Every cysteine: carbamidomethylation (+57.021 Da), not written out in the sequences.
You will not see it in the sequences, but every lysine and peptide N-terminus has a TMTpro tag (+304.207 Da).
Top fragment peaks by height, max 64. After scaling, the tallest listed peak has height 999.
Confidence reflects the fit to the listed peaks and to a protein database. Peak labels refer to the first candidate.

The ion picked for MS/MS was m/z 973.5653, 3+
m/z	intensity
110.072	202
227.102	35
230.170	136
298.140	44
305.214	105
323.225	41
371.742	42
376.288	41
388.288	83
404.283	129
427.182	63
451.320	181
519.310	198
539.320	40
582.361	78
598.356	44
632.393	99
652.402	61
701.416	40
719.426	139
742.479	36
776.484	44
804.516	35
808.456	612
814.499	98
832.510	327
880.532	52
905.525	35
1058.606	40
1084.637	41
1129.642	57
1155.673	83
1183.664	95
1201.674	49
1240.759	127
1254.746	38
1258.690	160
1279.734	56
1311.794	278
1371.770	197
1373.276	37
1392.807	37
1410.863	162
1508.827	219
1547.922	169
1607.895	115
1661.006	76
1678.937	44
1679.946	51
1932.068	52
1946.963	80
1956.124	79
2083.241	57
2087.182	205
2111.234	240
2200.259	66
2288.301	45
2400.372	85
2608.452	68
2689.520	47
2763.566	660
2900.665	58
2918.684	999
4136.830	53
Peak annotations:
m/z 110.072: imm H
m/z 227.102: internal PE
m/z 298.140: internal PEA
m/z 305.214: tag ion
m/z 376.288: a1
m/z 404.283: b1
m/z 427.182: internal PEAE
m/z 451.320: y1
m/z 519.310: b2
m/z 582.361: y2
m/z 632.393: b3
m/z 701.416: b4-H2O
m/z 719.426: b4
m/z 804.516: a5
m/z 808.456: y4
m/z 814.499: b5-H2O
m/z 832.510: b5
m/z 1058.606: b7
m/z 1129.642: b8
m/z 1240.759: y5
m/z 1258.690: b9
m/z 1311.794: y6
m/z 1371.770: b10
m/z 1410.863: y7
m/z 1508.827: b11
m/z 1547.922: y8
m/z 1607.895: b12
m/z 1661.006: y9
m/z 1678.937: b13
m/z 1679.946: b13 isotope
m/z 2083.241: a14
m/z 2087.182: y13
m/z 2111.234: b14
m/z 2200.259: y14
m/z 2400.372: y16
m/z 2918.684: parent
Peptide: VDISLPEAELHVAKPEMK - 50%; VDLSLPEAELHVAKPEMK - 50%
The sequence fits with Ile and with Leu.
Neutral mass: 2917.674 Da

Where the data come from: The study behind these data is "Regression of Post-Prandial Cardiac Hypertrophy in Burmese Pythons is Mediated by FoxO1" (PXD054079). Source species: Python bivittatus. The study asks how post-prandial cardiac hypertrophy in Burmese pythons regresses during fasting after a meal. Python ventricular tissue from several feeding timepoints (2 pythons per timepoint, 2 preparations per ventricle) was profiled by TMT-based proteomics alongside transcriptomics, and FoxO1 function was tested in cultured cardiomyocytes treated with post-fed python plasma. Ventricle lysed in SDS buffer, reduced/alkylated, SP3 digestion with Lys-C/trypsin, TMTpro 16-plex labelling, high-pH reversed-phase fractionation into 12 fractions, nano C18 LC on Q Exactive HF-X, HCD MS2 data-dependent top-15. Recorded for this sample: material: heart ventricle tissue; mixed: pooled feeding timepoints (TMT multiplex). Protease: trypsin. Which instrument? Q Exactive HF-X. Multiply charged fragments may be listed at their singly charged m/z, since the data were charge-deconvoluted.